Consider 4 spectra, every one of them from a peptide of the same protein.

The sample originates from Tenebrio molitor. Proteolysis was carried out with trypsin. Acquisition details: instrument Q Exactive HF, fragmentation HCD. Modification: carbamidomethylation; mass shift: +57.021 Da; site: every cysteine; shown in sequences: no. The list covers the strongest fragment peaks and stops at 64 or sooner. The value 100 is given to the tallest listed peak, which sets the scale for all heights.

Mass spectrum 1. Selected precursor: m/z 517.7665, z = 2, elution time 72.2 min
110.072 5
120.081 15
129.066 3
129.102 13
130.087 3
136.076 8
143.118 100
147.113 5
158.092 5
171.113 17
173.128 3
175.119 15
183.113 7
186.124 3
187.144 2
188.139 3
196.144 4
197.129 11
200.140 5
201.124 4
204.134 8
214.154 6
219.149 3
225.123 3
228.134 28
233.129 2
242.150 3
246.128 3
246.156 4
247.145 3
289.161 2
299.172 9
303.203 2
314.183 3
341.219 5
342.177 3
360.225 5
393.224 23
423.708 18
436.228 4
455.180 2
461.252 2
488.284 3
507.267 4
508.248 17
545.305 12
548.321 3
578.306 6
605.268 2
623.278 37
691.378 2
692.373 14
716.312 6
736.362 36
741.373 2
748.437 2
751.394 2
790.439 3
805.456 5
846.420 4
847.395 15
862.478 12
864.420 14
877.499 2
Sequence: GLQIDDFAR (0.99)
Ion assignments:
175.119 → y1
246.156 → y2
393.224 → y3
508.248 → y4
623.278 → y5
736.362 → y6
864.420 → y7
171.113 → b2
299.172 → b3
158.092 → y1-NH3
605.268 → y5-H2O
847.395 → y7-NH3
423.708 → y7-H2O^2+
143.118 → a2
214.154 → int. LQ-CO
242.150 → int. LQ
120.081 → imm F
Probable co-eluting peptide: HFYGPGGPYAAFGGR (3+), giving y3 289.161, y4 436.228, y5 507.267, y6 578.306, b7 716.312, y7 741.373

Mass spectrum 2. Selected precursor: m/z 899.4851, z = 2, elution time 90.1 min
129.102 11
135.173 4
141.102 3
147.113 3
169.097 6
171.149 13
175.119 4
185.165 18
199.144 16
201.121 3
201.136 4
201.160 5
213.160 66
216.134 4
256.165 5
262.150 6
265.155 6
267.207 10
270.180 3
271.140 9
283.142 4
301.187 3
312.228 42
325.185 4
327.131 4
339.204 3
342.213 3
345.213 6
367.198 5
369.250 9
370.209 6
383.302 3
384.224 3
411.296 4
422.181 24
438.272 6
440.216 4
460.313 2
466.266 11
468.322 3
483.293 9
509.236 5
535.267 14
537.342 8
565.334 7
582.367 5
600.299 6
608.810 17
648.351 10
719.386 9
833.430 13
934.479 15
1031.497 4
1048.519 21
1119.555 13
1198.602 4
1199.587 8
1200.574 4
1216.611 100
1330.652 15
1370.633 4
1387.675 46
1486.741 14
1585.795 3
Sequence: VLVVGNPANTNALICSR (0.99)
Ion assignments:
175.119 → y1
262.150 → y2
422.181 → y3
535.267 → y4
648.351 → y5
719.386 → y6
833.430 → y7
934.479 → y8
1048.519 → y9
1119.555 → y10
1216.611 → y11
608.810 → y11^2+
1330.652 → y12
1387.675 → y13
1486.741 → y14
213.160 → b2
312.228 → b3
411.296 → b4
468.322 → b5
1031.497 → y9-NH3
1198.602 → y11-H2O
1199.587 → y11-NH3
600.299 → y11-NH3^2+
565.334 → b6-NH3
185.165 → a2
383.302 → a4
141.102 → int. PA-CO
169.097 → int. PA
171.149 → int. VV-CO
199.144 → int. VV
256.165 → int. VVG
271.140 → int. VGN
283.142 → int. NPA
369.250 → int. LVVG
370.209 → int. VVGN

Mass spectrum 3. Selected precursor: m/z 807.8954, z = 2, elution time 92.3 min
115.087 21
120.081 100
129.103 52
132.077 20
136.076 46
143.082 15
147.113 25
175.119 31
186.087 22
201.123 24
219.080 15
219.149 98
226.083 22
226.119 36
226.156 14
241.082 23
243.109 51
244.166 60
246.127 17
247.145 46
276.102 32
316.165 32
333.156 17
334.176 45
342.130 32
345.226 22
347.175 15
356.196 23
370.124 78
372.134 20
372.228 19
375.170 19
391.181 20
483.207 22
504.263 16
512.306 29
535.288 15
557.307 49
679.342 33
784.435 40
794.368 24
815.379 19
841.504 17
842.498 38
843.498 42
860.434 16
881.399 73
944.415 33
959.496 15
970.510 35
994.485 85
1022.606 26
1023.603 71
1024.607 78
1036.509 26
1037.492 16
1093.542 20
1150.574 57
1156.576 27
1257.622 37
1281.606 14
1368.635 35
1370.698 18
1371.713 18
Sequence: FVSMGVLSDGSYGAPK (0.99)
Ion assignments:
147.113 → y1
244.166 → y2
372.228 → y4
535.288 → y5
679.342 → y7
794.368 → y8
881.399 → y9
994.485 → y10
1150.574 → y12
1281.606 → y13
1368.635 → y14
247.145 → b2
334.176 → b3
129.103 → y1-H2O
226.156 → y2-H2O
316.165 → b3-H2O
219.149 → a2
226.119 → int. GAP
276.102 → int. SMG
375.170 → int. VSMG
120.081 → imm F
136.076 → imm Y

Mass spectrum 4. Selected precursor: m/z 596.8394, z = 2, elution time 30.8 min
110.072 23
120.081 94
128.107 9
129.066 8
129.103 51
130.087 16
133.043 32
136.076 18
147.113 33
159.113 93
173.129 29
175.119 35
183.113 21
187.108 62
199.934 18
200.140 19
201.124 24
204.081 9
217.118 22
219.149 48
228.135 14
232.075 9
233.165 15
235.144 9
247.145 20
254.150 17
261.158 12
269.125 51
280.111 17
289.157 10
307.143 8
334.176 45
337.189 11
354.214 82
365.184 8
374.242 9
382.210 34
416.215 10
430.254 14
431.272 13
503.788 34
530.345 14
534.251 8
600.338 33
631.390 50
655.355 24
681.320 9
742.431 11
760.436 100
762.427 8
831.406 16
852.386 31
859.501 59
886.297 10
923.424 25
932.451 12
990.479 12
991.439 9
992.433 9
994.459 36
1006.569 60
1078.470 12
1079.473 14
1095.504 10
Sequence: SVFVETVQKR (0.99)
Ion assignments:
175.119 → y1
431.272 → y3
530.345 → y4
631.390 → y5
760.436 → y6
859.501 → y7
430.254 → y7^2+
1006.569 → y8
503.788 → y8^2+
187.108 → b2
334.176 → b3
159.113 → a2
200.140 → int. VQ-CO
219.149 → int. VF-CO
228.135 → int. VQ
247.145 → int. VF
120.081 → imm F
Probable co-eluting peptide: ISCACPENLK (2+), giving y1 147.113, b2 201.124, y3 374.242, y5 600.338, y7 831.406, y8 991.439, y9 1078.470

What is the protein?
Malate dehydrogenase (GEV33_011357, A0A8J6H445).

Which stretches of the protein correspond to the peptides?
VLVVGNPANTNALICSR (126-142), SVFVETVQKR (222-231), FVSMGVLSDGSYGAPK (267-282), GLQIDDFAR (302-310).

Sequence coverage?
Sequence coverage: 52/333 residues, 16%.